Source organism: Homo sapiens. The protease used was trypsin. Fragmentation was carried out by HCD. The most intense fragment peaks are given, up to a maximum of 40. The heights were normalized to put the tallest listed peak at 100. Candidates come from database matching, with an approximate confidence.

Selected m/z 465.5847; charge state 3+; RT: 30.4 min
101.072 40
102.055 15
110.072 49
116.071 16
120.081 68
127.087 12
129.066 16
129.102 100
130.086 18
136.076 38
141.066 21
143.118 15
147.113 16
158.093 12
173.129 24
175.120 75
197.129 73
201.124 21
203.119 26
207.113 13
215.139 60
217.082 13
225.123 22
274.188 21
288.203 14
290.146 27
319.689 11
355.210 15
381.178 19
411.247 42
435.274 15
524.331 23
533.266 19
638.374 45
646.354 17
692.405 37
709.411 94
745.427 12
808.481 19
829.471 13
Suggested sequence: ELQN[Deamidated]TVANLHVR (toss-up); ELQ[Deamidated]NTVANLHVR (toss-up)
Localization is not certain.
Protein's organism: Homo sapiens
Ion assignments, taking the likeliest candidate: y1 175.120, y2 274.188, y3 411.247, y4 524.331, y5 638.374, y5²⁺ 319.689, y6 709.411, y6²⁺ 355.210, y7 808.481, y1-NH3 158.093, b2-H2O 225.123, a1 102.055, a2 215.139, int. TV-CO 173.129, int. TV 201.124, int. N[Deamidated]T 217.082, Q immonium 101.072, H immonium 110.072